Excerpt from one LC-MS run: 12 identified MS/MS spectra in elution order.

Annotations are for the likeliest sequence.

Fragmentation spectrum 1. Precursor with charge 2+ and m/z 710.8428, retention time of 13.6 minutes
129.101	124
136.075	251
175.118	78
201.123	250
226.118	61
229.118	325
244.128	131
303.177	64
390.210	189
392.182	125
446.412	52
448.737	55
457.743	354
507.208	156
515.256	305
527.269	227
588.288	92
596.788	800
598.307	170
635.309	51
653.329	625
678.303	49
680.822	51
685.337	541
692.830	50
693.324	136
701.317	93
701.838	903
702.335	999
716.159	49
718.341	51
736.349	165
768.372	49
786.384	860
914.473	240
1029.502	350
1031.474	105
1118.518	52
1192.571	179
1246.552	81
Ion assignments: 175.118 (y(1)) | 303.177 (y(2)) | 390.210 (y(3)) | 527.269 (y(4)) | 598.307 (y(5)) | 685.337 (y(6)) | 786.384 (y(7)) | 914.473 (y(8)) | 457.743 (y(8) 2+) | 1029.502 (y(9)) | 515.256 (y(9) 2+) | 1192.571 (y(10)) | 596.788 (y(10) 2+) | 653.329 (y(11) 2+) | 229.118 (b(2)) | 392.182 (b(3)) | 507.208 (b(4)) | 635.309 (b(5)) | 736.349 (b(6)) | 1031.474 (b(9)) | 1118.518 (b(10)) | 1246.552 (b(11)) | 768.372 (y(7)-H2O) | 448.737 (y(8)-H2O 2+) | 718.341 (b(6)-H2O) | 201.123 (a(2)) | 701.838 (p-H2O 2+) | 702.335 (p-NH3 2+) | 244.128 (int(DK)) | 136.075 (Y immonium)
Top candidate: DLYDKTSAHSQR
Est. probability: 99%
PTMs: none
Chemical formula: C59H93N19O22
Precursor mass error: -2.3 ppm
Explained intensity: 92%
Order not fixed by the main ion series: none

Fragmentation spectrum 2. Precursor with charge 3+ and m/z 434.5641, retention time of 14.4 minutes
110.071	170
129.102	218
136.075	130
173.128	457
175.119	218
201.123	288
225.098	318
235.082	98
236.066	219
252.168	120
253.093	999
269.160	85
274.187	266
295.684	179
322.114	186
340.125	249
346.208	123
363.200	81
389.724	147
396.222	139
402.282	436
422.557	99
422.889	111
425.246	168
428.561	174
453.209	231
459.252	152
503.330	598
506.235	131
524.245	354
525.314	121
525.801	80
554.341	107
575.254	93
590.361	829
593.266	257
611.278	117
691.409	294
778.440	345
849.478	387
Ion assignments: 175.119 (y(1)) | 274.187 (y(2)) | 402.282 (y(3)) | 503.330 (y(4)) | 252.168 (y(4) 2+) | 590.361 (y(5)) | 295.684 (y(5) 2+) | 691.409 (y(6)) | 346.208 (y(6) 2+) | 778.440 (y(7)) | 389.724 (y(7) 2+) | 849.478 (y(8)) | 425.246 (y(8) 2+) | 396.222 (y(11) 3+) | 253.093 (b(2)) | 340.125 (b(3)) | 453.209 (b(4)) | 524.245 (b(5)) | 611.278 (b(6)) | 235.082 (b(2)-H2O) | 322.114 (b(3)-H2O) | 506.235 (b(5)-H2O) | 593.266 (b(6)-H2O) | 225.098 (a(2)) | 428.561 (p-H2O 3+) | 173.128 (int(SL-CO)) | 201.123 (int(SL)) | 110.071 (H immonium)
Top candidate: DHSLASTSTKVR
Est. probability: 99%
PTMs: none
Chemical formula: C53H92N18O20
Precursor mass error: -2.3 ppm
Explained intensity: 85%
Order not fixed by the main ion series: none

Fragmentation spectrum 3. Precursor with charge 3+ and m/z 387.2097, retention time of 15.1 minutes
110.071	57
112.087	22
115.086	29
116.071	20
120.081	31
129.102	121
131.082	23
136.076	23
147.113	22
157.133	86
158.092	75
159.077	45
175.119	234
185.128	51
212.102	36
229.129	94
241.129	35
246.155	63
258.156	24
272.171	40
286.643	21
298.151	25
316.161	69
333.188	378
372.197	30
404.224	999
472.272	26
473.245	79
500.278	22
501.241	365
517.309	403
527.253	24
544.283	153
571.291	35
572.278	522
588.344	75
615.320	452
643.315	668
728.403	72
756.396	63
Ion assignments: 175.119 (y(1)) | 246.155 (y(2)) | 333.188 (y(3)) | 404.224 (y(4)) | 517.309 (y(5)) | 588.344 (y(6)) | 258.156 (b(2)) | 158.092 (b(3) 2+) | 372.197 (b(4)) | 501.241 (b(5)) | 572.278 (b(6)) | 286.643 (b(6) 2+) | 643.315 (b(7)) | 756.396 (b(8)) | 229.129 (y(2)-NH3) | 316.161 (y(3)-NH3) | 500.278 (y(5)-NH3) | 241.129 (b(2)-NH3) | 298.151 (b(3)-NH3) | 473.245 (a(5)) | 544.283 (a(6)) | 615.320 (a(7)) | 728.403 (a(8)) | 131.082 (int(AS-CO)) | 157.133 (int(AL-CO)) | 159.077 (int(AS)) | 185.128 (int(AL)) | 112.087 (R-NH3 immonium)
Top candidate: TRGGEAALASAR
Est. probability: 99%
PTMs: none
Chemical formula: C46H82N18O17
Precursor mass error: -2.8 ppm
Explained intensity: 92%
Order not fixed by the main ion series: T1-R2

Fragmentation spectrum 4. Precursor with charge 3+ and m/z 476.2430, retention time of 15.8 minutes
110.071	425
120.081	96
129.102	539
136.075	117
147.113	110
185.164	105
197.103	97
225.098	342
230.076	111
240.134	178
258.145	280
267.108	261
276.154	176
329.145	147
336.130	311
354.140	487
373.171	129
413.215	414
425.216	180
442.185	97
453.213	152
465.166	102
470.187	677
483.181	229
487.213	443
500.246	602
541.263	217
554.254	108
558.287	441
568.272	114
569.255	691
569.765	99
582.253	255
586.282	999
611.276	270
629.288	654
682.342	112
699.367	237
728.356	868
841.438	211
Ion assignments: 147.113 (y(1)) | 276.154 (y(2)) | 413.215 (y(3)) | 500.246 (y(4)) | 629.288 (y(5)) | 728.356 (y(6)) | 841.438 (y(7)) | 258.145 (b(2)) | 373.171 (b(3)) | 487.213 (b(4)) | 586.282 (b(5)) | 699.367 (b(6)) | 129.102 (y(1)-H2O) | 611.276 (y(5)-H2O) | 240.134 (b(2)-H2O) | 470.187 (b(4)-NH3) | 568.272 (b(5)-H2O) | 569.255 (b(5)-NH3) | 682.342 (b(6)-NH3) | 558.287 (a(5)) | 197.103 (int(SH-CO)) | 225.098 (int(SH)) | 230.076 (int(DN)) | 267.108 (int(HE)) | 329.145 (int(DNV)) | 336.130 (int(ESH-H2O)) | 354.140 (int(ESH)) | 483.181 (int(ESHE)) | 110.071 (H immonium)
Top candidate: KEDNVLVESHEK
Est. probability: 99%
PTMs: none
Chemical formula: C60H99N17O23
Precursor mass error: -2.0 ppm
Explained intensity: 87%
Order not fixed by the main ion series: K1-E2

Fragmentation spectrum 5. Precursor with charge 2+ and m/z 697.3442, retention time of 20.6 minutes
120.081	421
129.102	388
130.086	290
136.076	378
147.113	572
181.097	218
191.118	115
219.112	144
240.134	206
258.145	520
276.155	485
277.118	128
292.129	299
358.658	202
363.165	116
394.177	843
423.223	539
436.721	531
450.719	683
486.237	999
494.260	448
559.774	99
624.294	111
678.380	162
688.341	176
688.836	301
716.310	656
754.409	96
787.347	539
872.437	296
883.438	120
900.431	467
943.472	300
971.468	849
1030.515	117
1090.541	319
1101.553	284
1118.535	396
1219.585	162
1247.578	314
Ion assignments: 147.113 (y(1)) | 276.155 (y(2)) | 423.223 (y(3)) | 494.260 (y(4)) | 678.380 (y(6)) | 716.310 (b(6)) | 358.658 (b(6) 2+) | 787.347 (b(7)) | 394.177 (b(7) 2+) | 900.431 (b(8)) | 450.719 (b(8) 2+) | 971.468 (b(9)) | 486.237 (b(9) 2+) | 1118.535 (b(10)) | 559.774 (b(10) 2+) | 1247.578 (b(11)) | 624.294 (b(11) 2+) | 129.102 (y(1)-H2O) | 130.086 (y(1)-NH3) | 258.145 (y(2)-H2O) | 872.437 (a(8)) | 943.472 (a(9)) | 1090.541 (a(10)) | 1219.585 (a(11)) | 688.341 (p-H2O 2+) | 688.836 (p-NH3 2+) | 191.118 (int(AF-CO)) | 219.112 (int(AF)) | 277.118 (int(FE)) | 120.081 (F immonium) | 136.076 (Y immonium)
Top candidate: RYHSGDAIAFEK
Est. probability: 99%
PTMs: none
Chemical formula: C62H92N18O19
Precursor mass error: -3.4 ppm
Explained intensity: 86%
Order not fixed by the main ion series: R1-D6

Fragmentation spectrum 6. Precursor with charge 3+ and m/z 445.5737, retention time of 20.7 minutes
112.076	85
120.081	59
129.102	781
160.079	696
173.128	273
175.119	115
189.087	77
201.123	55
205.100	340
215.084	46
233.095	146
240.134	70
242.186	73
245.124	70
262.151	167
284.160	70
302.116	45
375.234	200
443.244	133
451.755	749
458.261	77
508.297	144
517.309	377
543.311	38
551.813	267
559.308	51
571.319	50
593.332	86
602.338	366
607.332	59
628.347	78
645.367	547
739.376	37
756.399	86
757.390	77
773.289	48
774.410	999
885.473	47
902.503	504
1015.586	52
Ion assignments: 175.119 (y(1)) | 262.151 (y(2)) | 375.234 (y(3)) | 517.309 (y(5)) | 645.367 (y(6)) | 774.410 (y(7)) | 902.503 (y(8)) | 451.755 (y(8) 2+) | 1015.586 (y(9)) | 508.297 (y(9) 2+) | 551.813 (y(10) 2+) | 602.338 (y(11) 2+) | 233.095 (b(2)) | 245.124 (y(2)-NH3) | 756.399 (y(7)-H2O) | 885.473 (y(8)-NH3) | 443.244 (y(8)-NH3 2+) | 593.332 (y(11)-H2O 2+) | 215.084 (b(2)-H2O) | 302.116 (b(3)-H2O) | 205.100 (a(2)) | 173.128 (int(SI-CO)) | 189.087 (int(TS)) | 201.123 (int(SI)) | 242.186 (int(IK)) | 458.261 (int(SIKE))
Top candidate: MTSIKEQAAISR
Est. probability: 99%
PTMs: none
Chemical formula: C55H99N17O19S
Precursor mass error: -2.3 ppm
Explained intensity: 73%
Order not fixed by the main ion series: none

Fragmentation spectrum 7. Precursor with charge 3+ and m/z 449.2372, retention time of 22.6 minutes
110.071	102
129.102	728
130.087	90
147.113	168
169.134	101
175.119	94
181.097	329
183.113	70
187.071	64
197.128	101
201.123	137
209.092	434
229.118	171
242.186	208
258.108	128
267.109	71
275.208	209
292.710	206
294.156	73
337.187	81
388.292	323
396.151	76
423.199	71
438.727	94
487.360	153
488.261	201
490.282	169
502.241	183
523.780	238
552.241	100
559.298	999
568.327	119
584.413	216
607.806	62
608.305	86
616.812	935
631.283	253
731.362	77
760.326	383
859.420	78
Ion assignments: 175.119 (y(1)) | 438.727 (y(7) 2+) | 488.261 (y(8) 2+) | 523.780 (y(9) 2+) | 559.298 (y(10) 2+) | 616.812 (y(11) 2+) | 229.118 (b(2)) | 731.362 (y(6)-NH3) | 859.420 (y(7)-NH3) | 607.806 (y(11)-H2O 2+) | 201.123 (a(2)) | 258.108 (int(DAA)) | 608.305 (y(11)-H2O 2+ isotope)
Top candidate: IDAAVQC[Carbamidomethyl]SLGRR
Est. probability: 99%
PTMs: carbamidomethylation on C7
Chemical formula: C54H96N20O18S
Precursor mass error: -2.6 ppm
Explained intensity: 39%
Order not fixed by the main ion series: Q6-R11

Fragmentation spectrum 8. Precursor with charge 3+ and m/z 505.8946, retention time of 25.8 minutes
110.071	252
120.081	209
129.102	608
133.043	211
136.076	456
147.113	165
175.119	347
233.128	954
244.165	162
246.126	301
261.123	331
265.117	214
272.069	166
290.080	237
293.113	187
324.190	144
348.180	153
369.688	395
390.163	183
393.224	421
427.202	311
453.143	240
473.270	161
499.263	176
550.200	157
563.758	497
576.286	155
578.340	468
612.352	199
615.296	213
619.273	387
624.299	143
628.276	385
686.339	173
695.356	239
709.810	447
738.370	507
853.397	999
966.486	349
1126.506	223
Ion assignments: 175.119 (y(1)) | 393.224 (y(3)) | 578.340 (y(5)) | 738.370 (y(6)) | 369.688 (y(6) 2+) | 853.397 (y(7)) | 427.202 (y(7) 2+) | 966.486 (y(8)) | 1126.506 (y(9)) | 563.758 (y(9) 2+) | 628.276 (y(10) 2+) | 709.810 (y(11) 2+) | 261.123 (b(2)) | 390.163 (b(3)) | 550.200 (b(4)) | 619.273 (y(10)-H2O 2+) | 233.128 (a(2)) | 265.117 (int(YE-CO)) | 272.069 (int(EC[Carbamidomethyl]-H2O)) | 290.080 (int(EC[Carbamidomethyl])) | 293.113 (int(YE)) | 453.143 (int(YEC[Carbamidomethyl])) | 120.081 (F immonium) | 133.043 (C(cam) immonium) | 136.076 (Y immonium)
Top candidate: PYEC[Carbamidomethyl]IDC[Carbamidomethyl]GKAFR
Est. probability: 99%
PTMs: carbamidomethylation on C4 and carbamidomethylation on C7
Chemical formula: C65H98N18O20S2
Precursor mass error: -1.7 ppm
Explained intensity: 74%
Order not fixed by the main ion series: G8-K9, A10-F11

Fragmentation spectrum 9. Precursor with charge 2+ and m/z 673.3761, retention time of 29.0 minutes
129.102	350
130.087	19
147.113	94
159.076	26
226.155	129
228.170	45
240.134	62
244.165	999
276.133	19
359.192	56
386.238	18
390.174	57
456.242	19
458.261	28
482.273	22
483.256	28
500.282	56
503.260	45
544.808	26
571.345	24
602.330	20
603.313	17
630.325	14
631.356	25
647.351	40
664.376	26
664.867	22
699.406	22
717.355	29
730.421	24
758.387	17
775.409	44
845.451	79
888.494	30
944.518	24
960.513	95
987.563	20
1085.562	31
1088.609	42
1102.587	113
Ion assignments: 147.113 (y(1)) | 244.165 (y(2)) | 359.192 (y(3)) | 458.261 (y(4)) | 571.345 (y(5)) | 699.406 (y(6)) | 960.513 (y(8)) | 1088.609 (y(9)) | 544.808 (y(9) 2+) | 159.076 (b(2)) | 386.238 (b(4)) | 500.282 (b(5)) | 647.351 (b(6)) | 775.409 (b(7)) | 888.494 (b(8)) | 987.563 (b(9)) | 1102.587 (b(10)) | 129.102 (y(1)-H2O) | 130.087 (y(1)-NH3) | 226.155 (y(2)-H2O) | 240.134 (b(3)-H2O) | 482.273 (b(5)-H2O) | 483.256 (b(5)-NH3) | 630.325 (b(6)-NH3) | 758.387 (b(7)-NH3) | 1085.562 (b(10)-NH3) | 664.376 (p-H2O 2+) | 664.867 (p-NH3 2+) | 228.170 (int(VK)) | 276.133 (int(FQ)) | 390.174 (int(NFQ)) | 456.242 (int(QIVD)) | 503.260 (int(NFQI))
Top candidate: ASVKNFQIVDPK
Est. probability: 99%
PTMs: none
Chemical formula: C61H100N16O18
Precursor mass error: -1.9 ppm
Explained intensity: 92%
Order not fixed by the main ion series: A1-S2

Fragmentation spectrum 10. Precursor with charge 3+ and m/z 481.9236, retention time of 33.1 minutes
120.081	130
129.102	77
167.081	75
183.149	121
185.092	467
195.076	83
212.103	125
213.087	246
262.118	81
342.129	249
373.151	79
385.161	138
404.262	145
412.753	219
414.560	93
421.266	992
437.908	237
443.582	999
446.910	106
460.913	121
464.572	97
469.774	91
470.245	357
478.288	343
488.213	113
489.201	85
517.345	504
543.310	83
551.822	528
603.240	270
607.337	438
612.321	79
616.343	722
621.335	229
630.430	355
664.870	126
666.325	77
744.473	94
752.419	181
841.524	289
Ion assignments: 404.262 (y(3)) | 517.345 (y(4)) | 630.430 (y(5)) | 744.473 (y(6)) | 841.524 (y(7)) | 421.266 (y(7) 2+) | 478.288 (y(8) 2+) | 551.822 (y(9) 2+) | 616.343 (y(10) 2+) | 664.870 (y(11) 2+) | 443.582 (y(11) 3+) | 213.087 (b(2)) | 342.129 (b(3)) | 489.201 (b(4)) | 603.240 (b(5)) | 129.102 (y(1)-H2O) | 412.753 (y(7)-NH3 2+) | 469.774 (y(8)-NH3 2+) | 543.310 (y(9)-NH3 2+) | 607.337 (y(10)-H2O 2+) | 195.076 (b(2)-H2O) | 185.092 (a(2)) | 212.103 (int(NP)) | 262.118 (int(FN)) | 488.213 (int(PEFN)) | 120.081 (F immonium)
Top candidate: DPEFNPNLIRTK
Est. probability: 99%
PTMs: none
Chemical formula: C64H102N18O20
Precursor mass error: -1.9 ppm
Explained intensity: 80%
Order not fixed by the main ion series: R10-K12

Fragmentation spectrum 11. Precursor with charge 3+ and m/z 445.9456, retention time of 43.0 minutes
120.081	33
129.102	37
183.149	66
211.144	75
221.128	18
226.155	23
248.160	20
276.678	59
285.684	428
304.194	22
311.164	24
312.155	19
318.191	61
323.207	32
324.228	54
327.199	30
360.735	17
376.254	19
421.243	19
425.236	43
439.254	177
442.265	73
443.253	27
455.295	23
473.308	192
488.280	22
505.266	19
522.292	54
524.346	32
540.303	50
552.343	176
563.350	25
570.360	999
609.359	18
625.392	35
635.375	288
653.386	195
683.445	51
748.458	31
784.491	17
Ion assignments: 248.160 (y(2)) | 376.254 (y(3)) | 473.308 (y(4)) | 570.360 (y(5)) | 285.684 (y(5) 2+) | 683.445 (y(6)) | 784.491 (y(7)) | 563.350 (y(10) 2+) | 211.144 (b(2)) | 324.228 (b(3)) | 439.254 (b(4)) | 552.343 (b(5)) | 653.386 (b(6)) | 129.102 (y(1)-H2O) | 455.295 (y(4)-H2O) | 276.678 (y(5)-H2O 2+) | 421.243 (b(4)-H2O) | 635.375 (b(6)-H2O) | 748.458 (b(7)-H2O) | 183.149 (a(2)) | 524.346 (a(5)) | 625.392 (a(6)) | 226.155 (int(PK)) | 323.207 (int(PPK)) | 443.253 (int(IDLT))
Top candidate: PLIDLTIPPKTK
Est. probability: 99%
PTMs: none
Chemical formula: C63H110N14O17
Precursor mass error: -1.8 ppm
Explained intensity: 86%
Order not fixed by the main ion series: P1-L2, T11-K12

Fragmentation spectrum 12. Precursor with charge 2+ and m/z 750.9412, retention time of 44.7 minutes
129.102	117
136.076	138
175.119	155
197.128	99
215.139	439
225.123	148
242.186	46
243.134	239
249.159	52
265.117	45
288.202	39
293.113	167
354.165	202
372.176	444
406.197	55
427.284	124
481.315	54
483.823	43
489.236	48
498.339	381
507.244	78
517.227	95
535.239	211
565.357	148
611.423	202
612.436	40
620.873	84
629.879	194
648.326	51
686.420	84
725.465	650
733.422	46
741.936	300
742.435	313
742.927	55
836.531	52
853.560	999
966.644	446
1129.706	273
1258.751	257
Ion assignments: 175.119 (y(1)) | 288.202 (y(2)) | 498.339 (y(4)) | 611.423 (y(5)) | 725.465 (y(6)) | 853.560 (y(7)) | 427.284 (y(7) 2+) | 966.644 (y(8)) | 483.823 (y(8) 2+) | 1129.706 (y(9)) | 565.357 (y(9) 2+) | 1258.751 (y(10)) | 629.879 (y(10) 2+) | 686.420 (y(11) 2+) | 243.134 (b(2)) | 372.176 (b(3)) | 535.239 (b(4)) | 648.326 (b(5)) | 481.315 (y(4)-NH3) | 836.531 (y(7)-NH3) | 620.873 (y(10)-H2O 2+) | 225.123 (b(2)-H2O) | 354.165 (b(3)-H2O) | 517.227 (b(4)-H2O) | 215.139 (a(2)) | 507.244 (a(4)) | 741.936 (p-H2O 2+) | 742.435 (p-NH3 2+) | 242.186 (int(IK)) | 265.117 (int(EY-CO)) | 293.113 (int(EY)) | 406.197 (int(IEY)) | 136.076 (Y immonium)
Top candidate: EIEYIKNLPILR
Est. probability: 99%
PTMs: none
Chemical formula: C70H117N17O19
Precursor mass error: -2.2 ppm
Explained intensity: 94%
Order not fixed by the main ion series: P9-I10

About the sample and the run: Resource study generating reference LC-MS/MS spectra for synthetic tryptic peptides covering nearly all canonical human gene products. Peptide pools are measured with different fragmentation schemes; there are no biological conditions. Recorded for this sample: run type: standard. Fragmented using HCD. Sample: chemically synthesised peptides.